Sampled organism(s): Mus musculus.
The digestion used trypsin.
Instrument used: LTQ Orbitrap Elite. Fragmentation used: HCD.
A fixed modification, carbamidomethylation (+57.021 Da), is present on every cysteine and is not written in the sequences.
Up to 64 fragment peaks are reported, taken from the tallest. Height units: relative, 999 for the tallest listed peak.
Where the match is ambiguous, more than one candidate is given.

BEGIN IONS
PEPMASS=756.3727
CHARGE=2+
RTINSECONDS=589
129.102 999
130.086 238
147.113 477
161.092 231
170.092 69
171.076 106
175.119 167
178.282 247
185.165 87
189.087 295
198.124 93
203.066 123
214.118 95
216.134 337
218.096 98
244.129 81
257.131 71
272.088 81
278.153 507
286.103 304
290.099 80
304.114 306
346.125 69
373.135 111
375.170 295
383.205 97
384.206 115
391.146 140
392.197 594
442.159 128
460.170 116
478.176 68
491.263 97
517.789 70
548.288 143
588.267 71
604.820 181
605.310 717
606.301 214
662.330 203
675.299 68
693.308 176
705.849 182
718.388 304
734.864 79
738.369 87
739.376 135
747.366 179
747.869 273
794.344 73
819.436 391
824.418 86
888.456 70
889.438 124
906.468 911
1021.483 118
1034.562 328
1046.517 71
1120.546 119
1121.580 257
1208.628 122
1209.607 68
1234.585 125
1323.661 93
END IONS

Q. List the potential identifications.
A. TSDSSKSTLGGVNMK (very high, 99%)

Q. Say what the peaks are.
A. 147.113 y1 +K, 278.153 y2 +M, 392.197 y3 +N, 491.263 y4 +V, 548.288 y5 +G, 605.310 y6 +G, 718.388 y7 +L, 819.436 y8 +T, 906.468 y9 +S, 1034.562 y10 +K, 517.789 y10(2+), 1121.580 y11 +S, 1208.628 y12 +S, 604.820 y12(2+), 1323.661 y13 +D, 662.330 y13(2+), 705.849 y14(2+) +S, 189.087 b2 +TS, 304.114 b3 +D, 391.146 b4 +S, 478.176 b5 +S, 693.308 b7 +KS, 794.344 b8 +T, 1021.483 b11 +LGG, 1120.546 b12 +V, 1234.585 b13 +N, 129.102 y1-18, 130.086 y1-17, 375.170 y3-17, 888.456 y9-18, 171.076 b2-18, 286.103 b3-18, 373.135 b4-18, 460.170 b5-18, 588.267 b6-18, 675.299 b7-18, 889.438 b9-18, 161.092 a2, 747.366 p-18(2+), 747.869 p-17(2+), 198.124 int(SK-18), 203.066 int(SD), 214.118 int(VN), 216.134 int(SK), 272.088 int(SDS-18), 290.099 int(SDS)

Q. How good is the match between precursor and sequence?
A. The expected m/z is 756.3721, making the error +0.7 ppm.

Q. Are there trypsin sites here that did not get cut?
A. Uncut after K6; total 1.